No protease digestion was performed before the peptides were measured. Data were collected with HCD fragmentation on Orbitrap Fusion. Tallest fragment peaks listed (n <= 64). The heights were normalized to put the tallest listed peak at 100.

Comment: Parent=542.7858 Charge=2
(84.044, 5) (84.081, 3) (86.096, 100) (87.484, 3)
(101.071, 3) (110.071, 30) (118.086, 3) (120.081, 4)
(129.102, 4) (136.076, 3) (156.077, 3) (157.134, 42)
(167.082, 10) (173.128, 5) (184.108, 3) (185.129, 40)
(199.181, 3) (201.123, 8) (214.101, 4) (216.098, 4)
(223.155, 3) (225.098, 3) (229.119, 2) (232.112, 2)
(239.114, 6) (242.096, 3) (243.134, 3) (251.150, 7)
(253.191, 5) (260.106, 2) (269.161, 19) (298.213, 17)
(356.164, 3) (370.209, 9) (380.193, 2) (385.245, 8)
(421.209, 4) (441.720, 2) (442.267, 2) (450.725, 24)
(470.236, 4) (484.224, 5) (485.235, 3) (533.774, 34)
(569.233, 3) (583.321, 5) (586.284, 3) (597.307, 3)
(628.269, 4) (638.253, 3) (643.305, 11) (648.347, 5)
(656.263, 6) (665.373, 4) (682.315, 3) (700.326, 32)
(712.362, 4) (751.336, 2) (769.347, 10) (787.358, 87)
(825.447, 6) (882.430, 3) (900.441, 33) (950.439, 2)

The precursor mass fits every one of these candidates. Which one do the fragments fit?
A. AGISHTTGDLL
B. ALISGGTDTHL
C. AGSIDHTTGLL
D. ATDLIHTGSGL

ALISGGTDTHL, candidate B. Matched b and y ion counts: 0 for A, 13 for B, 2 for C and 0 for D.

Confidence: firm, 99%
Peak assignments: y2 269.161, y3 370.209, y4 485.235, y5 586.284, y6 643.305, y7 700.326, y8 787.358, y9 900.441, y9^2+ 450.725, b2 185.129, b3 298.213, b4 385.245, b5 442.267, y2-18 251.150, y7-18 682.315, y8-18 769.347, y9-18 882.430, y9-18^2+ 441.720, a2 157.134, IS-28 internal 173.128, IS internal 201.123, GGT internal 216.098, TH internal 239.114, Imm-L/I 86.096, Imm-H 110.071